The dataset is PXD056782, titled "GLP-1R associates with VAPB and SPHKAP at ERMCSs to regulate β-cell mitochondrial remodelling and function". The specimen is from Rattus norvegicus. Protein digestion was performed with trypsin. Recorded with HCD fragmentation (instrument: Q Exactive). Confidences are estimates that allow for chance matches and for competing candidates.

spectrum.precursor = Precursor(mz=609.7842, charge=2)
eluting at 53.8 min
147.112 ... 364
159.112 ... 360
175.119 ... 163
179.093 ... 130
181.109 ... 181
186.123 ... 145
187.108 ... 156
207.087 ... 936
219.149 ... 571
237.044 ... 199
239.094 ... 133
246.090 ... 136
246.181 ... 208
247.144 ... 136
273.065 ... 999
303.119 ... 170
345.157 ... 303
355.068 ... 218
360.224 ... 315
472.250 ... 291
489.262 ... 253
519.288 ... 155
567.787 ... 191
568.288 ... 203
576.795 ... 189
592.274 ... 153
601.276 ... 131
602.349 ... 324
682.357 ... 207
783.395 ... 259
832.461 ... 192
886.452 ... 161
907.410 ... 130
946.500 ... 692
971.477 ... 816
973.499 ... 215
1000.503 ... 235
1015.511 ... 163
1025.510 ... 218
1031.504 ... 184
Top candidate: HC(+31.99)NMVLENVK - fairly confident, 90%
PTMs: dioxidation on C2; Theoretical neutral mass: 1217.5533 Da; Precursor error: +0.5 ppm; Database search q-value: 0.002; Protein's organism: Rattus norvegicus; Neutral mass: 1217.554 Da; Residues the ladder does not order: H1-C2, M4-V5
Fragment matches: [(147.112, "y1"), (246.181, "y2"), (273.065, "b2"), (345.157, "internal NMV"), (360.224, "y3"), (489.262, "y4"), (602.349, "y5"), (832.461, "y7"), (946.500, "y8")]